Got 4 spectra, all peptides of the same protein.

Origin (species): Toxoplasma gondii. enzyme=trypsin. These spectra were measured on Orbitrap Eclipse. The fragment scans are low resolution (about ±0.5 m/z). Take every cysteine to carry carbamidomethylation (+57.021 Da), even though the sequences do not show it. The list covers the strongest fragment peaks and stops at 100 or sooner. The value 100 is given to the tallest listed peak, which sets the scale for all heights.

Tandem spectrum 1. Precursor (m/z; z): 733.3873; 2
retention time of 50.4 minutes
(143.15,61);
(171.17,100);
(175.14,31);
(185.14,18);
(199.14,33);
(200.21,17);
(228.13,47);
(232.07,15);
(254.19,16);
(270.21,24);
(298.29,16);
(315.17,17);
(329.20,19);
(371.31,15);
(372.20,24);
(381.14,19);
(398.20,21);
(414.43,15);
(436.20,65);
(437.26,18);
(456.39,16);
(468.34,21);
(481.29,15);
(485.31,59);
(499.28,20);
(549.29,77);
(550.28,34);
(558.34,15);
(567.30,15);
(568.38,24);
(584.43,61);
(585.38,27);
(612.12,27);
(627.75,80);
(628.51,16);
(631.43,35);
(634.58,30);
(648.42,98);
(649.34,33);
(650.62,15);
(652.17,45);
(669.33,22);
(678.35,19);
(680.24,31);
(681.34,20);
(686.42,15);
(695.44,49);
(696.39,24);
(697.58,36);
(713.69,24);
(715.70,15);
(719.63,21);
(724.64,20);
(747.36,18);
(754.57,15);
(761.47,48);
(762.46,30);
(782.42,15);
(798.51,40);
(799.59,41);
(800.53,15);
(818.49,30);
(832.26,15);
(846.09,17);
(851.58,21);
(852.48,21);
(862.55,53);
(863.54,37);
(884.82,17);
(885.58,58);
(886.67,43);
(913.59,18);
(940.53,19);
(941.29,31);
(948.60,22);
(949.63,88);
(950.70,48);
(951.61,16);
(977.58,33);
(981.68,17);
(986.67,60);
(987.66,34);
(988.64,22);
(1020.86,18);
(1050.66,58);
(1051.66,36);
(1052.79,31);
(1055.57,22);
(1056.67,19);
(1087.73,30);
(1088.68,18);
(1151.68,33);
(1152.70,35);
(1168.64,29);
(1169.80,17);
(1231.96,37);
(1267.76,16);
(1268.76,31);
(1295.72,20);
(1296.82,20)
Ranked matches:
1) GLGSTTSTLVLNM(ox)R	near certain
Fragment assignments: 175.14 (y1) | 436.20 (y3) | 549.29 (y4) | 648.42 (y5) | 761.47 (y6) | 862.55 (y7) | 949.63 (y8) | 1050.66 (y9) | 1151.68 (y10) | 1295.72 (y12) | 171.17 (b2) | 228.13 (b3) | 315.17 (b4) | 818.49 (b9) | 398.20 (b5-H2O) | 499.28 (b6-H2O) | 143.15 (a2) | 724.64 (prec-H2O++) | 437.26 (y3 isotope) | 550.28 (y4 isotope) | 649.34 (y5 isotope) | 762.46 (y6 isotope) | 863.54 (y7 isotope) | 950.70 (y8 isotope) | 1051.66 (y9 isotope) | 1296.82 (y12 isotope)

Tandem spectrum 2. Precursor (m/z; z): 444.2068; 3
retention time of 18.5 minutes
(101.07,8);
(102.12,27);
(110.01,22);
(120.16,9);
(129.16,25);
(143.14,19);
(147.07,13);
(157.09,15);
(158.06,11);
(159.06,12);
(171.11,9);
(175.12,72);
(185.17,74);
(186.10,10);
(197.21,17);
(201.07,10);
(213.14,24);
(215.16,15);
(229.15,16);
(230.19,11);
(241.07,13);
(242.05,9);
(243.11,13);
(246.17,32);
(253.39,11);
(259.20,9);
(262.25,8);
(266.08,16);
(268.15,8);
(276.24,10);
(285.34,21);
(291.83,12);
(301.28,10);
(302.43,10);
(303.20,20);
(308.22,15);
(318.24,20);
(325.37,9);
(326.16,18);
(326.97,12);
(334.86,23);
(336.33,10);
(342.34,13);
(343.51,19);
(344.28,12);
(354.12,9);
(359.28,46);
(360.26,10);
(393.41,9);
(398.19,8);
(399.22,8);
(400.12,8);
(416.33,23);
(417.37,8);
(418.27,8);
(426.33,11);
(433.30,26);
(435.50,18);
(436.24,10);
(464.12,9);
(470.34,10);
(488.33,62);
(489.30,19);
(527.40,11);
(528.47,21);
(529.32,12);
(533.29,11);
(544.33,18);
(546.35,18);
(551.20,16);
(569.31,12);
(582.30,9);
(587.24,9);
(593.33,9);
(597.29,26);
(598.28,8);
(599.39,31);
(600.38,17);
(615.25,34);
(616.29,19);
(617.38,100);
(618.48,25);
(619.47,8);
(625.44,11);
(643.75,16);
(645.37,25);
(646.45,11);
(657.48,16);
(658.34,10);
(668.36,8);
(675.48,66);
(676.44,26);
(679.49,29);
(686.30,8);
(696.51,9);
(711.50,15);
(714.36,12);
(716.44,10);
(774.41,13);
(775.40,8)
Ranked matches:
1) AGHM(ox)DSVEELAR	near certain
Fragment assignments: 175.12 (y1) | 246.17 (y2) | 359.28 (y3) | 488.33 (y4) | 617.38 (y5) | 716.44 (y6) | 533.29 (y9++) | 129.16 (b2) | 266.08 (b3) | 615.25 (b6) | 308.22 (b6++) | 714.36 (b7) | 470.34 (y4-H2O) | 599.39 (y5-H2O) | 101.07 (a2) | 686.30 (a7) | 360.26 (y3 isotope) | 489.30 (y4 isotope) | 618.48 (y5 isotope)

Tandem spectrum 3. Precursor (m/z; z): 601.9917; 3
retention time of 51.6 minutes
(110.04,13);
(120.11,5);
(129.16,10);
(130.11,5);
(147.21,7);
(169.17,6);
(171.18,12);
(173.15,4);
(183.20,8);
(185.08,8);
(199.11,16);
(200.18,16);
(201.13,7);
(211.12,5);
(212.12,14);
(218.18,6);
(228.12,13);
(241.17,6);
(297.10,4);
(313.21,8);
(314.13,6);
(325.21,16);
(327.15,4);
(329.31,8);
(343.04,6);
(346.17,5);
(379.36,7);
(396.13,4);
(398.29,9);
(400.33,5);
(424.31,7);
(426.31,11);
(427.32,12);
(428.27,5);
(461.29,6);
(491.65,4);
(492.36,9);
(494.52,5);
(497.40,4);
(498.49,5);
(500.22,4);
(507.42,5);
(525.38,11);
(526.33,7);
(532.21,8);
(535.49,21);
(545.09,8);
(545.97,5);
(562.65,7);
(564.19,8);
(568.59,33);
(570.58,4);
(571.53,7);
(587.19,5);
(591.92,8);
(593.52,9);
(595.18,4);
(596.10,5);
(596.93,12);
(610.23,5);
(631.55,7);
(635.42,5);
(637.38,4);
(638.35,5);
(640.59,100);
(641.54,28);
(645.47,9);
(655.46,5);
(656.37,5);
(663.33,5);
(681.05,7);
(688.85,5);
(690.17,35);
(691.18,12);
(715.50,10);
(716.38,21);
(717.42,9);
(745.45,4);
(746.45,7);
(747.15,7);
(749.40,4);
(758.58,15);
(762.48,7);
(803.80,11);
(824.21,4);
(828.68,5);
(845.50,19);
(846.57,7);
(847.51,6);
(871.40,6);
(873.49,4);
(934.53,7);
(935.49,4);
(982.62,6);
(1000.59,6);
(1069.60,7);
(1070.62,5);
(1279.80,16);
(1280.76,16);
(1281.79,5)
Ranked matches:
1) TPNIVPLSHEALADQAK	near certain
Fragment assignments: 147.21 (y1) | 218.18 (y2) | 461.29 (y4) | 532.21 (y5) | 645.47 (y6) | 716.38 (y7) | 845.50 (y8) | 982.62 (y9) | 1069.60 (y10) | 535.49 (y10++) | 591.92 (y11++) | 1279.80 (y12) | 640.59 (y12++) | 427.32 (y12+++) | 690.17 (y13++) | 746.45 (y14++) | 803.80 (y15++) | 568.59 (y16+++) | 199.11 (b2) | 313.21 (b3) | 426.31 (b4) | 525.38 (b5) | 129.16 (y1-H2O) | 507.42 (b5-H2O) | 171.18 (a2) | 398.29 (a4) | 110.04 (Imm-H) | 717.42 (y7 isotope) | 846.57 (y8 isotope) | 1280.76 (y12 isotope)

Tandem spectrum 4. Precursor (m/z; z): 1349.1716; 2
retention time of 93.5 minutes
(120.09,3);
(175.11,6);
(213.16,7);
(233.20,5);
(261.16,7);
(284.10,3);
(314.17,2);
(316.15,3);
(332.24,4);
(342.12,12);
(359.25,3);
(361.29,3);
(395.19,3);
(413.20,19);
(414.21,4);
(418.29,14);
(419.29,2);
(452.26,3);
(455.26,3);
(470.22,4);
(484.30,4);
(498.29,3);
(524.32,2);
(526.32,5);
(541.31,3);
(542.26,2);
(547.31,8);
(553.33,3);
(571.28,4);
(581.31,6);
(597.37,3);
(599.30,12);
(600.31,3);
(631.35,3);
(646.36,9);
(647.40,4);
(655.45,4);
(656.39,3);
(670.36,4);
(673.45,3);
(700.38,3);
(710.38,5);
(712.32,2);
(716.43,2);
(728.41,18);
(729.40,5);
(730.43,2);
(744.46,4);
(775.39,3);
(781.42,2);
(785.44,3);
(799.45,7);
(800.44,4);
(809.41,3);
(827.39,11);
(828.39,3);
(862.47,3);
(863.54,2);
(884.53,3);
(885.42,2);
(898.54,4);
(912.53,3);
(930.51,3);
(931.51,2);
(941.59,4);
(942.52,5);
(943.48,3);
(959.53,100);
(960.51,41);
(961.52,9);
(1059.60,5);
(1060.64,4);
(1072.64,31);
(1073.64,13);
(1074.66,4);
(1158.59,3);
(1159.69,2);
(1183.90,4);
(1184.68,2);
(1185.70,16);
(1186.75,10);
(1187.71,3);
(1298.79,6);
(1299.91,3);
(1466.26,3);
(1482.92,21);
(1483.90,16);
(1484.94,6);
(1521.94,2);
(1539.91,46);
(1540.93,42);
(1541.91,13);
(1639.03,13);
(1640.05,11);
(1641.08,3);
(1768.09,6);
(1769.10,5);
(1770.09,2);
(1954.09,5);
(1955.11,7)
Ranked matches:
1) LFAPDEAGEEVGPSLLLPSEVEGGER	near certain
Fragment assignments: 175.11 (y1) | 361.29 (y3) | 418.29 (y4) | 547.31 (y5) | 646.36 (y6) | 775.39 (y7) | 862.47 (y8) | 959.53 (y9) | 1072.64 (y10) | 1185.70 (y11) | 1298.79 (y12) | 1482.92 (y14) | 1539.91 (y15) | 1639.03 (y16) | 1768.09 (y17) | 884.53 (y17++) | 1954.09 (y19) | 261.16 (b2) | 332.24 (b3) | 673.45 (b6) | 744.46 (b7) | 930.51 (b9) | 1059.60 (b10) | 1158.59 (b11) | 941.59 (y9-H2O) | 942.52 (y9-NH3) | 1521.94 (y15-H2O) | 314.17 (b3-H2O) | 526.32 (b5-H2O) | 655.45 (b6-H2O) | 912.53 (b9-H2O) | 233.20 (a2) | 716.43 (a7) | 120.09 (Imm-F) | 419.29 (y4 isotope) | 647.40 (y6 isotope) | 863.54 (y8 isotope) | 943.48 (y9-NH3 isotope) | 960.51 (y9 isotope) | 1060.64 (b10 isotope) | 1073.64 (y10 isotope) | 1159.69 (b11 isotope) | 1186.75 (y11 isotope) | 1299.91 (y12 isotope) | 1483.90 (y14 isotope) | 1540.93 (y15 isotope) | 1640.05 (y16 isotope) | 1769.10 (y17 isotope) | 1955.11 (y19 isotope)

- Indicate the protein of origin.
  Uncharacterized protein (TGME49_289990, S8G8D8).

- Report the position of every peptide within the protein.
  LFAPDEAGEEVGPSLLLPSEVEGGER (17-42), TPNIVPLSHEALADQAK (83-99), GLGSTTSTLVLNMR (264-277), AGHMDSVEELAR (616-627).

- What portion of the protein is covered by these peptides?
  Coverage by residue: 69 of 753 (9%).